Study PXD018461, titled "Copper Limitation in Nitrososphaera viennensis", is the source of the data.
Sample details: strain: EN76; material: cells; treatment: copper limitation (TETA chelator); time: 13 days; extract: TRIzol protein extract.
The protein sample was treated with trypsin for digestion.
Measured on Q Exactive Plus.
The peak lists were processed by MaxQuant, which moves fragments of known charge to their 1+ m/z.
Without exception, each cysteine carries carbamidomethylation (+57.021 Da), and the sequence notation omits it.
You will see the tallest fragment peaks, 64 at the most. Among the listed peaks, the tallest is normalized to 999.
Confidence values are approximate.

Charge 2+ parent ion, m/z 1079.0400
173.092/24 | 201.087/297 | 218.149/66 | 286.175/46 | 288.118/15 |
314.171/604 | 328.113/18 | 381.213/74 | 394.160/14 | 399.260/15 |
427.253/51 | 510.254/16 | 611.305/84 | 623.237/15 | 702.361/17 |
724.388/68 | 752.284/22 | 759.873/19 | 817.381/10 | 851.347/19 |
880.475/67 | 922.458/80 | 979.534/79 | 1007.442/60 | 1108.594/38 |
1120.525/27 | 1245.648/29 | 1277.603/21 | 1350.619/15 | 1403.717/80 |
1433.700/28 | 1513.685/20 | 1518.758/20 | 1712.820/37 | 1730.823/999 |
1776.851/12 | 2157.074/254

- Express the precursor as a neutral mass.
  First m/z − 1.00728, then × 2: 2156.065 Da.

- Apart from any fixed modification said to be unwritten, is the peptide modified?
  Negative.

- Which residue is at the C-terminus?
  Residue: lysine (K).

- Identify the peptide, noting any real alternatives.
  AEILPDDGTHEVGVITEYAK
Chance of being right: 99%
Competing matches: n/a

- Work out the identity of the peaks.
  173.092 = a2 | 201.087 = b2 | 218.149 = y2 | 286.175 = a3 | 314.171 = b3 | 328.113 = internal PDD | 381.213 = y3 | 394.160 = internal TEY | 399.260 = a4 | 427.253 = b4 | 510.254 = y4 | 611.305 = y5 | 702.361 = y13++ | 724.388 = y6 | 759.873 = y14++ | 817.381 = y15++ | 880.475 = y8 | 922.458 = y17++ | 979.534 = y9 | 1108.594 = y10 | 1245.648 = y11 | 1277.603 = b12 | 1403.717 = y13 | 1433.700 = b14 | 1518.758 = y14 | 1712.820 = y16-H2O | 1730.823 = y16 | 1776.851 = b17 | 2157.074 = parent

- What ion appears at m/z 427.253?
  m/z 427.253 = b4; the first 4 residues (AEIL), charge 1+.

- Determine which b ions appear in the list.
  b2, b3, b4, b12, b14 and b17.

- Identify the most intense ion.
  mz=1730.823; ion=y16; description=the last 16 residues (PDDGTHEVGVITEYAK), charge 1+